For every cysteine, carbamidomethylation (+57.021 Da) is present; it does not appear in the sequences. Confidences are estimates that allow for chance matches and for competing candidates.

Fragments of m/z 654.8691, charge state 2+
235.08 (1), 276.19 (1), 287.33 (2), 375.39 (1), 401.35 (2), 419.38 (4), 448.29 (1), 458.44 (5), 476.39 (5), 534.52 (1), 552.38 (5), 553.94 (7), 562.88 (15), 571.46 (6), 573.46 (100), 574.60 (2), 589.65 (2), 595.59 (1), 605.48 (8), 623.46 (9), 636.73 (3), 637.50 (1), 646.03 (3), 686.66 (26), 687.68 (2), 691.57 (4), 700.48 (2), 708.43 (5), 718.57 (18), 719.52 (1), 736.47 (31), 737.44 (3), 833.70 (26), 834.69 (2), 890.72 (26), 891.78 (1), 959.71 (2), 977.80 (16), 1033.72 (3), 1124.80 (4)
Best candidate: LAFSGFIPTVTR
Confidence: almost certain, 99%
Modified residues: none
Chemical formula: C62H97N15O16
Calculated monoisotopic mass: 1307.7238 Da
Precursor error: -0.1 ppm
Matched intensity: 87%
Backbone bonds with an ion: 8 of 11
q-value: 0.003
Protein match: Uncharacterized protein (PHATRDRAFT_55010, B7G9R3)
Precursor neutral mass: 1307.724 Da
Fragment ions: y3 = 375.39 | b4-18 = 401.35 | b4 = 419.38 | y10-18^2+ = 553.94 | y10^2+ = 562.88 | y5 = 573.46 | y5 M+1 = 574.60 | y11-18^2+ = 589.65 | b6-18 = 605.48 | b6 = 623.46 | precursor-18^2+ = 646.03 | y6 = 686.66 | y6 M+1 = 687.68 | b7-18 = 718.57 | b7 = 736.47 | b7 M+1 = 737.44 | y7 = 833.70 | y7 M+1 = 834.69 | y8 = 890.72 | y8 M+1 = 891.78 | y9-18 = 959.71 | y9 = 977.80 | b10 = 1033.72 | y10 = 1124.80

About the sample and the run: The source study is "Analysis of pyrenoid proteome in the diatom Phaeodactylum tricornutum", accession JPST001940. organism=Phaeodactylum tricornutum. The protease used was trypsin. The instrument used was LTQ Orbitrap. Fragment m/z values are accurate only to about 0.5.